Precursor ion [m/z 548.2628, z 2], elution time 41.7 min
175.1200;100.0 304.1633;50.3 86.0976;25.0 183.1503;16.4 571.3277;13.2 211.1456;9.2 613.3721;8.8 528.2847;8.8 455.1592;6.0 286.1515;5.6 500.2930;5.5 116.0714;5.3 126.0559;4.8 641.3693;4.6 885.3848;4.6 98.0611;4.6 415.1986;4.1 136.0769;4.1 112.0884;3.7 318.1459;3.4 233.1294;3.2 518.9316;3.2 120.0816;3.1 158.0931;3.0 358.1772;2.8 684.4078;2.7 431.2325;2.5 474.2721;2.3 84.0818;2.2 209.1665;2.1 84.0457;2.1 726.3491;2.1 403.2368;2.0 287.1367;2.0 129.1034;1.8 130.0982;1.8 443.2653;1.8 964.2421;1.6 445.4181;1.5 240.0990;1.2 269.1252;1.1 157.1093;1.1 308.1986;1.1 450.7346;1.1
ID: LPPYGLC(triox)ER (90%)
Mods: trioxidation on C7
Precursor mass error: +4.0 ppm
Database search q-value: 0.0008
Taxon: Homo sapiens
Precursor neutral mass: 1094.511 Da
Order not shown by the fragments: L1-P2, Y4-G5
Peak identities: {"175.1200": "y1", "304.1633": "y2", "86.0976": "imm L/I", "183.1503": "a2", "211.1456": "b2", "613.3721": "a6", "528.2847": "b5", "455.1592": "y3", "286.1515": "y2-H2O", "500.2930": "a5", "641.3693": "b6", "885.3848": "y7", "415.1986": "PPYG internal", "136.0769": "imm Y", "112.0884": "imm R-NH3", "318.1459": "PYG internal", "158.0931": "y1-NH3", "358.1772": "PPY internal", "431.2325": "PYGL internal", "84.0457": "imm E-H2O", "287.1367": "y2-NH3", "157.1093": "y1-H2O", "308.1986": "b3"}

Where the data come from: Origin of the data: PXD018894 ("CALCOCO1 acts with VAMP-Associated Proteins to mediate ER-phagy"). The sample was obtained from Homo sapiens. The peptides result from digestion with trypsin. Instrument: Q Exactive, HCD.